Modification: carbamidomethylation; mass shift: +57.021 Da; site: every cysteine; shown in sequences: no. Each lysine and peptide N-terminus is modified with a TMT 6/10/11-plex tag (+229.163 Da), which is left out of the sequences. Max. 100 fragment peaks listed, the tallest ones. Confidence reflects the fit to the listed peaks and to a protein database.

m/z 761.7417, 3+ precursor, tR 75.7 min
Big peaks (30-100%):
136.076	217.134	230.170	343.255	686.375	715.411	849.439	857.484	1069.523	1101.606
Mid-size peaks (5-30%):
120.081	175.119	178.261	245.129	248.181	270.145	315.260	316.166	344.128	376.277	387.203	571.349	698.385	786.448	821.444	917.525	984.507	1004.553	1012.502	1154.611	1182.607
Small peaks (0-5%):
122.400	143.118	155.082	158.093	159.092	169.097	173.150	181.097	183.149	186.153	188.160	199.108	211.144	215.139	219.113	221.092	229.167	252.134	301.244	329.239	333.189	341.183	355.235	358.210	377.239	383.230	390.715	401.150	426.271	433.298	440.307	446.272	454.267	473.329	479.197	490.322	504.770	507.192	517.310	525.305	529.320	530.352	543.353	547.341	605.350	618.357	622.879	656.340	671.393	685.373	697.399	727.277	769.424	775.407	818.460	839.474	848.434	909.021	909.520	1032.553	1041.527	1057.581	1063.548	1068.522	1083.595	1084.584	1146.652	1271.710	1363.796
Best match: LPMDYYGIPFAAPTALASR
Probability: 99%
Close rivals: nothing close
PTMs: only the fixed ones
Calculated monoisotopic mass: 2282.1972 Da
Bond coverage: 17 of 18
Measured neutral mass: 2282.203 Da
Order taken from the database: A17-S18
Fragment annotation:
* 120.081 = immonium F
* 136.076 = immonium Y
* 158.093 = y(1)-NH3
* 169.097 = internal AP
* 175.119 = y(1)
* 181.097 = internal PT-H2O
* 183.149 = internal IP-CO
* 199.108 = internal PT
* 211.144 = internal IP
* 217.134 = internal PF-CO
* 219.113 = internal FA
* 221.092 = internal YG
* 230.170 = whole tag
* 245.129 = internal PF
* 252.134 = internal APT-H2O
* 270.145 = internal APT
* 315.260 = a(1)
* 316.166 = internal PFA
* 333.189 = y(3)
* 341.183 = internal AAPT
* 343.255 = b(1)
* 344.128 = internal PMD
* 358.210 = y(7)++
* 383.230 = internal PTAL
* 387.203 = internal PFAA
* 440.307 = b(2)
* 446.272 = y(4)
* 454.267 = internal PTALA
* 507.192 = internal PMDY
* 517.310 = y(5)
* 543.353 = a(3)
* 571.349 = b(3)
* 618.357 = y(6)
* 686.375 = b(4)
* 697.399 = y(7)-H2O
* 698.385 = y(7)-NH3
* 715.411 = y(7)
* 727.277 = internal PMDYYG
* 769.424 = y(8)-NH3
* 786.448 = y(8)
* 821.444 = a(5)
* 839.474 = y(9)-H2O
* 849.439 = b(5)
* 857.484 = y(9)
* 984.507 = a(6)
* 1004.553 = y(10)
* 1012.502 = b(6)
* 1041.527 = a(7)
* 1069.523 = b(7)
* 1083.595 = y(11)-H2O
* 1084.584 = y(11)-NH3
* 1101.606 = y(11)
* 1154.611 = a(8)
* 1182.607 = b(8)
* 1271.710 = y(13)

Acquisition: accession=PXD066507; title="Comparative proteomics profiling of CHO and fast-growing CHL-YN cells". Sample origin: Cricetulus griseus. The peptides result from digestion with trypsin. These are HCD spectra acquired on Orbitrap Fusion Lumos.